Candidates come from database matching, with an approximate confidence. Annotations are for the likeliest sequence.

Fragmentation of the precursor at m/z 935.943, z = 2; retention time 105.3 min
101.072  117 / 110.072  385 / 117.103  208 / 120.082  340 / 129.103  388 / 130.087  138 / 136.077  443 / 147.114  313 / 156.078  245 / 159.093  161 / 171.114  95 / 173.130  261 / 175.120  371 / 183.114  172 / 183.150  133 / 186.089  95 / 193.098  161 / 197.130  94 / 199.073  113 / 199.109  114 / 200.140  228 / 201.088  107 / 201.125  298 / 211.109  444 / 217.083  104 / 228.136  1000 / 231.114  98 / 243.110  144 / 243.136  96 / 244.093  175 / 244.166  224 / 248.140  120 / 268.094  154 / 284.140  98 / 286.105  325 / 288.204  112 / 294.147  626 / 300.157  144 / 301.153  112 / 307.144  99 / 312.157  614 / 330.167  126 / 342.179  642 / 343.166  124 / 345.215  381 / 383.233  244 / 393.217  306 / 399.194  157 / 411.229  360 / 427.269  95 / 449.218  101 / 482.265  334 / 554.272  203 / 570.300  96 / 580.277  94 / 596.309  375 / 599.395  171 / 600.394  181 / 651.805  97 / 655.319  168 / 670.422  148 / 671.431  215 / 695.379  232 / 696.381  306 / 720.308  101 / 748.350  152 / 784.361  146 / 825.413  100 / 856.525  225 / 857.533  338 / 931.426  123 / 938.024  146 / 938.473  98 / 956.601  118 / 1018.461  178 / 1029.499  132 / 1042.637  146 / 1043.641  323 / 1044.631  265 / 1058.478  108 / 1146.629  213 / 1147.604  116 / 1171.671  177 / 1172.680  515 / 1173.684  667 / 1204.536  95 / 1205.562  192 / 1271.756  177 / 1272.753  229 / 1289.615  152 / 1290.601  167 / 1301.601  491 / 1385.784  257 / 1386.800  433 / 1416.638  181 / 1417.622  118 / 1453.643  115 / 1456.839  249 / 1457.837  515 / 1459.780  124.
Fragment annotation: 156.078 [y1 +H] | 554.272 [y5] | 655.319 [y6 +T] | 784.361 [y7 +E] | 931.426 [y8 +F] | 1018.461 [y9 +S] | 1204.536 [y10 +W] | 1301.601 [y11 +P] | 1416.638 [y12 +D] | 228.136 [b2 +VQ] | 342.179 [b3 +N] | 211.109 [b2-NH3] | 200.140 [a2] | 343.166 [internal NID] | 101.072 [immonium Q] | 110.072 [immonium H] | 120.082 [immonium F] | 159.093 [immonium W]
Leading candidate: VQNIDPWSFETGQNVH
Conf.: 99%
Monoisotopic mass: 1869.8646 Da | Intensity explained: 23% | Cleavages seen: 11 of 15 | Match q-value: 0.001 | Protein: Lysophospholipid acyltransferase (LPT1, A0A1D8PHX1)

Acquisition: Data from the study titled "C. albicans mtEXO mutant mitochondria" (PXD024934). The sample derives from Candida albicans. Sample details: material: isolated mitochondria; extract: FASP trypsin digest. Digested with trypsin. Instrument: LTQ Orbitrap Elite (fragmentation by HCD).